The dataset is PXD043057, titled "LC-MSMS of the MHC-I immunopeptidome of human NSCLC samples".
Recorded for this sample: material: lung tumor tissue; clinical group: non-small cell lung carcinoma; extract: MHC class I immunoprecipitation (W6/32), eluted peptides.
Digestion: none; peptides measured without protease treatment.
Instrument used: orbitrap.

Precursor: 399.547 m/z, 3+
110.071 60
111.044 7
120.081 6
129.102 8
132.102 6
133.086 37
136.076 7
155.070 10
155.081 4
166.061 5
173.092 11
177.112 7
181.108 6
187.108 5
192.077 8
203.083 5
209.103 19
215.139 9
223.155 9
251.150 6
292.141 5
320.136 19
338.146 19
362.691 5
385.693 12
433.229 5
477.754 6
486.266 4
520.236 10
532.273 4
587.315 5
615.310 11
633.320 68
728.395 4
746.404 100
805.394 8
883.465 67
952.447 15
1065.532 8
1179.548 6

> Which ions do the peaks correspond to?
mz,ion
110.071,imm(H)
132.102,y1
181.108,AH-28 internal
209.103,AH internal
215.139,a2
223.155,HL-28 internal
251.150,HL internal
320.136,EAH-18 internal
338.146,EAH internal
433.229,y7-18^2
477.754,y8^2
486.266,LTRD internal
532.273,y4
615.310,y5-18
633.320,y5
728.395,y6-18
746.404,y6
883.465,y7
1065.532,b9

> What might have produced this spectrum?
LEAHLTRDEL [99%]

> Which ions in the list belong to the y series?
y1, y4, y5, y6, y7 and y8.

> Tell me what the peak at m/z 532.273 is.
m/z 532.273 represents y4, namely the last 4 residues (RDEL), charge 1+.

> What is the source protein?
Nuclear factor erythroid 2-related factor 2 (NFE2L2, Q16236), residues 450 to 459.

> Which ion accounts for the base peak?
The peak at m/z 746.404 is the ion y6, which here means the last 6 residues (LTRDEL), charge 1+.